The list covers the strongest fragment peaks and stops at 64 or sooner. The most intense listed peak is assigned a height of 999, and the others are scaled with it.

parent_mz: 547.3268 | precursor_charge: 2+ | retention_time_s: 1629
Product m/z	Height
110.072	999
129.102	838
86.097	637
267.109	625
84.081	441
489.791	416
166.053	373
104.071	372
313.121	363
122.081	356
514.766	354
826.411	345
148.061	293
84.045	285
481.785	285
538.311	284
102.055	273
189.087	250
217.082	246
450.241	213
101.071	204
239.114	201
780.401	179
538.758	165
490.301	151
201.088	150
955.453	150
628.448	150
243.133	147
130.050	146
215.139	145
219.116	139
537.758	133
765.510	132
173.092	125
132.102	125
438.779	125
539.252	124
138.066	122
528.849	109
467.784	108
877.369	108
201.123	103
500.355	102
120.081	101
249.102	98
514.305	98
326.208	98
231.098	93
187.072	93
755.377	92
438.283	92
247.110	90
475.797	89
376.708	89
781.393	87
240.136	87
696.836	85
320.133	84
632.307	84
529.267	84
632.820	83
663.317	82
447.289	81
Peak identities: 132.102 y1+ +L | 500.355 y4+ +RVL | 628.448 y5+ +K | 765.510 y6+ +H | 447.289 y7++ +Q | 201.088 b2+ +AE | 481.785 b8++ | 438.779 y7-NH3++ | 173.092 a2+ | 84.045 imm. E-H2O | 84.081 imm. K-NH3 | 86.097 imm. L/I | 101.071 imm. Q | 102.055 imm. E | 110.072 imm. H
Rank 1: AEQHKRVLL
ID confidence: 99%
Could also be: none in contention
Calculated mass: 1092.6404 Da
Mass error: -1.2 ppm
Share of listed intensity explained: 31%
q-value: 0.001
Taxon: Homo sapiens
Observed mass: 1092.639 Da
Residues the ladder does not order: A1-E2, R6-L8
Likely co-fragmented peptide: HEASGKAVFM[Oxidation]/2 at m/z 546.76, with 166.053 y1+ | 267.109 b2+ | 313.121 y2+ | 755.377 y7+ | 780.401 b8+ | 826.411 y8+ | 955.453 y9+

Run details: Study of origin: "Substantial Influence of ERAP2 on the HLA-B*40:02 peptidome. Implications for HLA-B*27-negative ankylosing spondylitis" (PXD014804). Source species: Homo sapiens. The study asks how the aminopeptidase ERAP2 shapes the peptide repertoire presented by HLA-B*40:02, an MHC class I allele linked to ankylosing spondylitis. HLA-B*40:02-bound peptides from wild-type and CRISPR ERAP2-knockout C1R-B*40:02 transfectant cells were compared by label-free quantitative LC-MS/MS, with three independent preparations per cell line. Sample details: strain: HMy2.C1R transfected with HLA-B*40:02; material: B lymphoblastoid cells; extract: HLA class I-bound peptides (W6/32 immunoaffinity, acid elution). Protease: none. Spectra were acquired by HCD fragmentation; the instrument was Q Exactive.